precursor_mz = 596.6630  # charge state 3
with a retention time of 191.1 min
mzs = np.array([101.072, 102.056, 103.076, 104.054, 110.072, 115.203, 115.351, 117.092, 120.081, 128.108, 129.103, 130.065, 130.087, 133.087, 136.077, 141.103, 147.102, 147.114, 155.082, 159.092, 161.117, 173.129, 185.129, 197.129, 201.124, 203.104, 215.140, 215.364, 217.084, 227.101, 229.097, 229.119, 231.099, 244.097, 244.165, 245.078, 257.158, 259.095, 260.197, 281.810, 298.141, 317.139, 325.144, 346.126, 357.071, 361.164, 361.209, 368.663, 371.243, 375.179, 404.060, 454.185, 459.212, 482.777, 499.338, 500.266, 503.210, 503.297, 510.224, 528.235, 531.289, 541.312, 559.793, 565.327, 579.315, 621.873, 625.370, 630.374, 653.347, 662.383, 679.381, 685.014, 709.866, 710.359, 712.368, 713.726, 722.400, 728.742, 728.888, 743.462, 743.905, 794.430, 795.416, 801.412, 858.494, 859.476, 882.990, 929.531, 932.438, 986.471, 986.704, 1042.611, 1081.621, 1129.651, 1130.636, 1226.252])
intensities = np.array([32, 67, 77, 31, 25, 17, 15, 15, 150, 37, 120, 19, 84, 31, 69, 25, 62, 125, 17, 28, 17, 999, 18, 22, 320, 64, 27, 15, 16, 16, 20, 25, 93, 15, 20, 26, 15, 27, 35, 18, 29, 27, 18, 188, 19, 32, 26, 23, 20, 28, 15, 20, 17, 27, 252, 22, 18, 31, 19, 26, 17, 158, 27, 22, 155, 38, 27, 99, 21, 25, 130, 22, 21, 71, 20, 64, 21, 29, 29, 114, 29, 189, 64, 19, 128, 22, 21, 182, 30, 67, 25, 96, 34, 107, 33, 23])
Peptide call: SITEDLSLADLMPRVK
Estimated probability: 99%
Formula: C77H134N20O26S
Monoisotopic mass: 1786.9499 Da
Bonds covered: 12 of 15
Protein match: Exosome RNA helicase MTR4 (MTREX, P42285)
Organism: Homo sapiens
Matched peaks: [(147.114, "y1+"), (499.338, "y4+"), (630.374, "y5+"), (743.462, "y6+"), (858.494, "y7+"), (929.531, "y8+"), (1042.611, "y9+"), (1129.651, "y10+"), (565.327, "y10++"), (621.873, "y11++"), (679.381, "y12++"), (743.905, "y13++"), (794.430, "y14++"), (201.124, "b2+"), (129.103, "y1-H2O+"), (130.087, "y1-NH3+"), (528.235, "b5-H2O+"), (173.129, "a2+"), (185.129, "int(LA)"), (197.129, "int(IT-H2O)"), (203.104, "int(TE-CO)"), (215.140, "int(IT)"), (217.084, "int(ED-CO)"), (229.119, "int(DL)"), (231.099, "int(TE)"), (245.078, "int(ED)"), (346.126, "int(TED)"), (459.212, "int(ITED)"), (102.056, "immonium E"), (104.054, "immonium M")]

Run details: Source species: Homo sapiens. Recorded for this sample: method: Q Exactive, LC-MS/MS. Fragmentation | HCD.